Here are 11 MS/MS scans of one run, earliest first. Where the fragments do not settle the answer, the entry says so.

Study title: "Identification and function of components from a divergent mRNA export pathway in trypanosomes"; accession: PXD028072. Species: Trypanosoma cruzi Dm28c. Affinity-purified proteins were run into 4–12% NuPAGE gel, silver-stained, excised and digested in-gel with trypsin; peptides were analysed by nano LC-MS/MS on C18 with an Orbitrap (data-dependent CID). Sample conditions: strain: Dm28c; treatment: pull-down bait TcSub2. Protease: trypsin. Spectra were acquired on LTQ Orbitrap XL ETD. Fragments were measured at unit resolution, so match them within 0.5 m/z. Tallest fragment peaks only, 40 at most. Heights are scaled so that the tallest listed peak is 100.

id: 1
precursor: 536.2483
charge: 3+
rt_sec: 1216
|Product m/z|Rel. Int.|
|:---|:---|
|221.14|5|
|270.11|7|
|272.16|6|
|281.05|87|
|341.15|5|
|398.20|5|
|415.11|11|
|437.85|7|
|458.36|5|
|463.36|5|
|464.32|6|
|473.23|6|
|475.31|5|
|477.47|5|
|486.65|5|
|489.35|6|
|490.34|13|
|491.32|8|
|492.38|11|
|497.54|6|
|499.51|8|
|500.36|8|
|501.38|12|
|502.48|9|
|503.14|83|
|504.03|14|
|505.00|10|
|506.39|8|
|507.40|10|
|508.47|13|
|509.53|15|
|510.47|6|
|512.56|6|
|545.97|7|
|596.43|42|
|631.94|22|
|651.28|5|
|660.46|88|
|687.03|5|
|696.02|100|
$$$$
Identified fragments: 281.05 (y4++) | 437.85 (y7++) | 545.97 (y9++) | 596.43 (y10++) | 631.94 (y11++) | 660.46 (y12++) | 696.02 (y13++) | 270.11 (b3-H2O)
Assignment: DTAGATTDGEKEQQR
Reliability: 0.98
Other contenders: none close

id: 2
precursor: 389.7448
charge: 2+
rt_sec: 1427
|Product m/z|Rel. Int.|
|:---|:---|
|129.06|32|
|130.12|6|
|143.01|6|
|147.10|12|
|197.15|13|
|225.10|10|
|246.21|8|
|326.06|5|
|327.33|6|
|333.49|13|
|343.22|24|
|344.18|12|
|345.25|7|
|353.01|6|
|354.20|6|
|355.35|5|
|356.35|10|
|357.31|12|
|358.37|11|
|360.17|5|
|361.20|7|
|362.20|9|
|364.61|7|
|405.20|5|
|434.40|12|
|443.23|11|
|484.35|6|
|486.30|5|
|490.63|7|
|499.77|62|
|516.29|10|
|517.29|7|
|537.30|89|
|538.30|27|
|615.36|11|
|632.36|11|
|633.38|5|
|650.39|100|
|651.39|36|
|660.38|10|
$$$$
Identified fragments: none made
Assignment: unassigned

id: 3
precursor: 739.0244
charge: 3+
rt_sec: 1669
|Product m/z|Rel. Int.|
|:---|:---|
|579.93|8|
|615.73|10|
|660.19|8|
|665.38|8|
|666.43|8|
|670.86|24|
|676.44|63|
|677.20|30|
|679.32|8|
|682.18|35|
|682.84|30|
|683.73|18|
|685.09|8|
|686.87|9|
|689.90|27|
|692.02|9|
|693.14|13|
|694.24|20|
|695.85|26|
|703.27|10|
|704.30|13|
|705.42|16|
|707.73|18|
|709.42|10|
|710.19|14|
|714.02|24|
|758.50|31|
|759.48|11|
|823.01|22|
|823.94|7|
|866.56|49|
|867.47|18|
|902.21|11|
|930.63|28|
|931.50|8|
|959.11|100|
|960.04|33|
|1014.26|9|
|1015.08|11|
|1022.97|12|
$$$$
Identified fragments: 579.93 (y11++) | 758.50 (y15++) | 823.01 (y16++) | 866.56 (y17++) | 902.21 (y18++) | 930.63 (y19++) | 959.11 (y20++) | 1022.97 (y21++)
Assignment: AVQGGASEGQTANEHTTSAASLK
Reliability: 0.99
Other contenders: none close

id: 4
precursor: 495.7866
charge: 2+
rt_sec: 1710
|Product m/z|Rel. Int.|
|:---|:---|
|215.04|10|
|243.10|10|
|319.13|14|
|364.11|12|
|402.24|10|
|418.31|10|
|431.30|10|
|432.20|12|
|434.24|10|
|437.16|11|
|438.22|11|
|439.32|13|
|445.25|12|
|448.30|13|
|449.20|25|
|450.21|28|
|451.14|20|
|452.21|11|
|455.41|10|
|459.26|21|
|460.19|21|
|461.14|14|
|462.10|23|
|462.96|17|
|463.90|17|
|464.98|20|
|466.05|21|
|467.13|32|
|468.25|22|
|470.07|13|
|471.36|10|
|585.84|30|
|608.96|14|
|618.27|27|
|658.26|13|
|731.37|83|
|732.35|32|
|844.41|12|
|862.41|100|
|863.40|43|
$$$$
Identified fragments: 319.13 (y3) | 418.31 (y4) | 618.27 (y6) | 731.37 (y7) | 862.41 (y8) | 844.41 (b8) | 243.10 (b2-NH3) | 732.35 (y7 13C) | 863.40 (y8 13C)
Assignment: KMLEAVATK
Reliability: 0.95
Other contenders: none close

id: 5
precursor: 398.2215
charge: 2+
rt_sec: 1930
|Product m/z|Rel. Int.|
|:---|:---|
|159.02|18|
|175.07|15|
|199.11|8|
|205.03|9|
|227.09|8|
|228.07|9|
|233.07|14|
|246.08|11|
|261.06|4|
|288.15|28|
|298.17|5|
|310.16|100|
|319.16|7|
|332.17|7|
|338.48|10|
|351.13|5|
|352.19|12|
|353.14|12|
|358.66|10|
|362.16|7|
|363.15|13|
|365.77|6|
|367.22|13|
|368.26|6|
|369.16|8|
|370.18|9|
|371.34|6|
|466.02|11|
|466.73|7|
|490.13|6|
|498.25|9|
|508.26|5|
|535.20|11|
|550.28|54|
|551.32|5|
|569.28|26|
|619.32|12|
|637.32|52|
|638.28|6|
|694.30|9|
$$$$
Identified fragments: 175.07 (y1) | 288.15 (y2) | 550.28 (y4) | 637.32 (y5) | 319.16 (y5++) | 694.30 (y6) | 159.02 (b2) | 246.08 (b3) | 508.26 (b5) | 369.16 (y3-H2O) | 370.18 (y3-NH3) | 619.32 (y5-H2O) | 310.16 (y5-H2O++) | 228.07 (b3-H2O) | 490.13 (b5-H2O) | 551.32 (y4 13C) | 638.28 (y5 13C)
Assignment: TGSYVLR
Reliability: 0.80
Other contenders: none close

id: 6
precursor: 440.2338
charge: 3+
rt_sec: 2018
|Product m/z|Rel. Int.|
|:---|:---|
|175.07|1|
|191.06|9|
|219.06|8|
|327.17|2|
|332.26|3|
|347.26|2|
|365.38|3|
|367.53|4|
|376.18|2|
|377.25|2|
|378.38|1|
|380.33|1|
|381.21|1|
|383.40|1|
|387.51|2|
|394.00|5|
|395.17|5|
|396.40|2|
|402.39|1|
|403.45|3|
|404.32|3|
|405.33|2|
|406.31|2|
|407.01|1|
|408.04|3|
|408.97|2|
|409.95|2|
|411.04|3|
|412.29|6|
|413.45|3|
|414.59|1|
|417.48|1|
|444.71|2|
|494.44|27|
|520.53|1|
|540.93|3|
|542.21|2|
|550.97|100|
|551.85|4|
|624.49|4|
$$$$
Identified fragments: 494.44 (y8++) | 550.97 (y9++) | 624.49 (y10++) | 219.06 (b2) | 332.26 (b3) | 191.06 (a2)
Assignment: AFLVNQADRER
Reliability: 0.95
Other contenders: none close

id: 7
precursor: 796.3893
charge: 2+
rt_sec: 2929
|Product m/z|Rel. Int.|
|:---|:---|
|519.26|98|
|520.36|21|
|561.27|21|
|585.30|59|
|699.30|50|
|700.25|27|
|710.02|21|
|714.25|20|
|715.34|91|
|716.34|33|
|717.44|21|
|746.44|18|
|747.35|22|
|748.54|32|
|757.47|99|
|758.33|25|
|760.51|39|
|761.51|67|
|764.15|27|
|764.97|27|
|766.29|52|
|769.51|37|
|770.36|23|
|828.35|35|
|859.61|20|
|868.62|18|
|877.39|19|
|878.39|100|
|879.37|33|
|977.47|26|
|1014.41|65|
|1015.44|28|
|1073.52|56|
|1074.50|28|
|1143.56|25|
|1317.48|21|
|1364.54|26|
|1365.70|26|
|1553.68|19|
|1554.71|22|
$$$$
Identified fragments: 585.30 (y5) | 699.30 (y6) | 828.35 (y7) | 1014.41 (y8) | 1143.56 (y9) | 1317.48 (b11) | 700.25 (y6 13C) | 1015.44 (y8 13C)
Assignment: ATYLEWENPNVQK
Reliability: 0.99
Other contenders: none close

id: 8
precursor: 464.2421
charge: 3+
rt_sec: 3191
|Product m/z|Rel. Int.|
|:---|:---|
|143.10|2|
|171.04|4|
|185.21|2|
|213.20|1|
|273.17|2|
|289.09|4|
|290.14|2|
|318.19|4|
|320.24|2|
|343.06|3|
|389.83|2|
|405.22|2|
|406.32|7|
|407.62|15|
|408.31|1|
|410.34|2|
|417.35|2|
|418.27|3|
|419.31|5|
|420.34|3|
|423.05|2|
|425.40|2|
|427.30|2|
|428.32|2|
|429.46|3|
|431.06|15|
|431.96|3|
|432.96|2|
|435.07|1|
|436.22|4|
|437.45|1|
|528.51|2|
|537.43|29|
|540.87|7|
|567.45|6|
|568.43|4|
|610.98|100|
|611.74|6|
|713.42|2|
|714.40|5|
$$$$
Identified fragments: 425.40 (y3) | 406.32 (y7++) | 537.43 (y9++) | 610.98 (y10++) | 407.62 (y10+++) | 171.04 (b2) | 318.19 (b3)
Assignment: GLFYVGDVDLHR
Reliability: 0.80
Other contenders: none close

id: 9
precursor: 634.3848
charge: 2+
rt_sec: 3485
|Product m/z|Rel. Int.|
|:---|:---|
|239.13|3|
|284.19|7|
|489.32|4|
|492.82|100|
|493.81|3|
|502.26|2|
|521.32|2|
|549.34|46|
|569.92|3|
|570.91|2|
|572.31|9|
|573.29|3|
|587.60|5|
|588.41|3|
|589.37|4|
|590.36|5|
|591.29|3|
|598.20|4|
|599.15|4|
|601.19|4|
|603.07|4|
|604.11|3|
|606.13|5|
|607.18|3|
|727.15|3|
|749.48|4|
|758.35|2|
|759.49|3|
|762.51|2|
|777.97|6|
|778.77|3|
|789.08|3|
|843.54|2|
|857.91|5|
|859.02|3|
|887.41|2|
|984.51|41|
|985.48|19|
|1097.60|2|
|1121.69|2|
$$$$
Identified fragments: 758.35 (y7) | 887.41 (y8) | 984.51 (y9) | 492.82 (y9++) | 1097.60 (y10) | 549.34 (y10++) | 284.19 (b3) | 1121.69 (b11) | 985.48 (y9 13C)
Assignment: GILPENATVLLK
Reliability: 0.98
Other contenders: none close

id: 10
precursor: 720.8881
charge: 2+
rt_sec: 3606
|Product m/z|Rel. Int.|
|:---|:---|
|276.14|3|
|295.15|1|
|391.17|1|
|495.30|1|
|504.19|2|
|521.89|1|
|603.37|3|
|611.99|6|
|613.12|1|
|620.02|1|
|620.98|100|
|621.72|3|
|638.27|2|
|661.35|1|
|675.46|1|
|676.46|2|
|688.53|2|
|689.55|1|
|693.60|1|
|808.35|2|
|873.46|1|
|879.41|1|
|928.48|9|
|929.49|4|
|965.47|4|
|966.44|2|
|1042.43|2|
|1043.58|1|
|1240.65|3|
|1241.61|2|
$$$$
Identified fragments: 276.14 (y2) | 391.17 (y3) | 603.37 (y5) | 928.48 (y8) | 1042.43 (y9) | 1240.65 (y11) | 620.98 (y11++) | 611.99 (y11-H2O++) | 929.49 (y8 13C) | 1043.58 (y9 13C) | 1241.61 (y11 13C)
Assignment: SIPTNPLDVIDTR
Reliability: 0.50
Other contenders: SIPTNPLDVLDTR 0.50
The sequence fits with Ile and with Leu.

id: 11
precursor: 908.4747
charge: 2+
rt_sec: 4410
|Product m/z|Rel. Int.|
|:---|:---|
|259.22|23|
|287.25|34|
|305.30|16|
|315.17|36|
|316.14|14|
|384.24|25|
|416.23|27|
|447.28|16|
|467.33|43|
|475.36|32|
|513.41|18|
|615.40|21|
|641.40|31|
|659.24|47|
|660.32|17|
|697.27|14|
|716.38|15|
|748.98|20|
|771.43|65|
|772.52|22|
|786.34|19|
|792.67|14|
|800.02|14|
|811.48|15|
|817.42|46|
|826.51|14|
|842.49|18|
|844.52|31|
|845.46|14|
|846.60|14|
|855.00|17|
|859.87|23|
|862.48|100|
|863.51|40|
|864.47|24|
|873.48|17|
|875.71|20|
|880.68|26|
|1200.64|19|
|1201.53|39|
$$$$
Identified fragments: none made
Assignment: unknown